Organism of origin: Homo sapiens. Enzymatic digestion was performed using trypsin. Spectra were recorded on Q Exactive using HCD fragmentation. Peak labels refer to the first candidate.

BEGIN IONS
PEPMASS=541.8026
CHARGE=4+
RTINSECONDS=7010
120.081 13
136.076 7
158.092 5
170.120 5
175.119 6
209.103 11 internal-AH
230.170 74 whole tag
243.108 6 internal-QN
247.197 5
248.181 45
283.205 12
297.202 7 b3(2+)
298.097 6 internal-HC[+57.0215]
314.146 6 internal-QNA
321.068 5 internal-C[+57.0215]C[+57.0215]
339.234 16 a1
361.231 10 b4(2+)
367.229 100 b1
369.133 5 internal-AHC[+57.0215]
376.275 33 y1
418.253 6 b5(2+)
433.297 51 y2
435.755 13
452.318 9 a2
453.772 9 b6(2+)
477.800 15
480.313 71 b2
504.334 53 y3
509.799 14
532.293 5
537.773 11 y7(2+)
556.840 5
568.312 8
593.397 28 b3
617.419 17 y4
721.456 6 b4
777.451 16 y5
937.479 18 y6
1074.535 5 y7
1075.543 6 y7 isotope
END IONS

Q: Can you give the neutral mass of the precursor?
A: 2163.181 Da; that is (m/z − 1.00728) times 4.

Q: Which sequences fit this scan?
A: [+229.1629]-HIIQNALAHC[+57.0215]C[+57.0215]LAGK[+229.1629]
Confidence: very strong

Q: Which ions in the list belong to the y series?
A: y1, y2, y3, y4, y5, y6 and y7.

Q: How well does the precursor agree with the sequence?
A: Against the calculated m/z of 541.8025, the error is +0.1 ppm.

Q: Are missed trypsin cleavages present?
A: Zero missed sites.

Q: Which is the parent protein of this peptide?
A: Calmodulin-regulated spectrin-associated protein 2 (CAMSAP2, Q08AD1), residues 1363 to 1377.